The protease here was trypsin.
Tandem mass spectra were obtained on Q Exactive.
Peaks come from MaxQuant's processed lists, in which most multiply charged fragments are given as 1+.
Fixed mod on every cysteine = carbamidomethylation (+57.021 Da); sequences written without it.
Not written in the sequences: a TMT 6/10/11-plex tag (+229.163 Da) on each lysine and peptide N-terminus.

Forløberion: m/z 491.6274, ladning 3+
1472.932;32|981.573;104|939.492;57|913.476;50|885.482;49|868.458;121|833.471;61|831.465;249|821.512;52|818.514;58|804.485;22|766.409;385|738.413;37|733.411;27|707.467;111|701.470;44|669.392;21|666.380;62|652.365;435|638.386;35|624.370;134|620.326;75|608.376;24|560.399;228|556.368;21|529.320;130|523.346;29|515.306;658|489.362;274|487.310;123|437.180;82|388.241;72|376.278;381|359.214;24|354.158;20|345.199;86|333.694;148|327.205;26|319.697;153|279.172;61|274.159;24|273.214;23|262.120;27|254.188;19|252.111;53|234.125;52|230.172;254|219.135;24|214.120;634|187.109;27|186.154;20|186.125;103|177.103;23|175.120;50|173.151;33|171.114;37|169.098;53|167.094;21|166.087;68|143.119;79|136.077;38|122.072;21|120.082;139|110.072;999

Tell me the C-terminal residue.
That is lysine (K).

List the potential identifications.
DAVHNFALK (confident)

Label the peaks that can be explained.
[(376.278, "y1"), (489.362, "y2"), (560.399, "y3"), (707.467, "y4"), (821.512, "y5"), (529.320, "y7++"), (345.199, "b1"), (515.306, "b3"), (652.365, "b4"), (766.409, "b5"), (913.476, "b6"), (804.485, "y5-NH3"), (388.241, "a2"), (487.310, "a3"), (624.370, "a4"), (738.413, "a5"), (885.482, "a6"), (143.119, "internal-AV-CO"), (171.114, "internal-AV"), (234.125, "internal-NF-CO"), (252.111, "internal-HN"), (262.120, "internal-NF"), (110.072, "immonium H"), (120.082, "immonium F"), (230.172, "whole tag")]

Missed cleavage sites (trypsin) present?
Count: 0.

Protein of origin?
Cytochrome c5 family protein (H16_A3614, Q0K5Q0), residues 259 to 267.

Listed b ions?
b1, b3, b4, b5 and b6.

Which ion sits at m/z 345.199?
That's b1 at m/z 345.199, in other words the first residue (D), charge 1+.